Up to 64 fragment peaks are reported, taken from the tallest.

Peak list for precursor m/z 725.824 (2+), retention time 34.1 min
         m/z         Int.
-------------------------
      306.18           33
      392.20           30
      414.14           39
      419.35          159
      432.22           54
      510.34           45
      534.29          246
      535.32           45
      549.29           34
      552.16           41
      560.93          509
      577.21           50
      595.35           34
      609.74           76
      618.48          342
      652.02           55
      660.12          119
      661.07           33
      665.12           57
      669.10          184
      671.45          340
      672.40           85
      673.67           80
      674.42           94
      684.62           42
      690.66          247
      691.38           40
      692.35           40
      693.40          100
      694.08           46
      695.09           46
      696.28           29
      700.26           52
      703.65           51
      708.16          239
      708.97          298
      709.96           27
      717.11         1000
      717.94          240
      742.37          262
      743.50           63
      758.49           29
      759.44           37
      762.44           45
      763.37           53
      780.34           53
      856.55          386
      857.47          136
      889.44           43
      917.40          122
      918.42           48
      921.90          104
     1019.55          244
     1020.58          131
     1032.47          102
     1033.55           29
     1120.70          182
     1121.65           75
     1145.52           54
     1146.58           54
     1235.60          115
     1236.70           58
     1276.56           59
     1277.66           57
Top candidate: NTDTYNAHDIMR
Certainty: 99%
Intensity explained: 71% | Bonds covered: 11 of 11 | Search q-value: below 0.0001 | Order taken from the database: none
Labelled peaks: 306.18 y2; 419.35 y3; 534.29 y4; 671.45 y5; 742.37 y6; 856.55 y7; 1019.55 y8; 510.34 y8++; 1120.70 y9; 560.93 y9++; 1235.60 y10; 618.48 y10++; 669.10 y11++; 432.22 b4; 595.35 b5; 780.34 b7; 917.40 b8; 1032.47 b9; 1145.52 b10; 1276.56 b11; 414.14 b4-H2O; 577.21 b5-H2O; 691.38 b6-H2O; 692.35 b6-NH3; 762.44 b7-H2O; 763.37 b7-NH3; 889.44 a8; 717.11 p-H2O++; 535.32 y4 13C; 672.40 y5 13C; 743.50 y6 13C; 857.47 y7 13C; 918.42 b8 13C; 1020.58 y8 13C; 1033.55 b9 13C; 1121.65 y9 13C; 1236.70 y10 13C; 1277.66 b11 13C

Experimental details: The sample was prepared from Staphylococcus aureus subsp. aureus str. Newman. Experimental condition: strain: Newman; material: cells; medium: chemically defined medium without methionine; treatment: methionine addition after methionine deprivation; dose: 10 mM methionine; time: 240 min after methionine addition; method: Orbitrap Elite, label-free. The proteins were cleaved with trypsin. Spectra were acquired by CID fragmentation. Fragment m/z values are accurate only to about 0.5.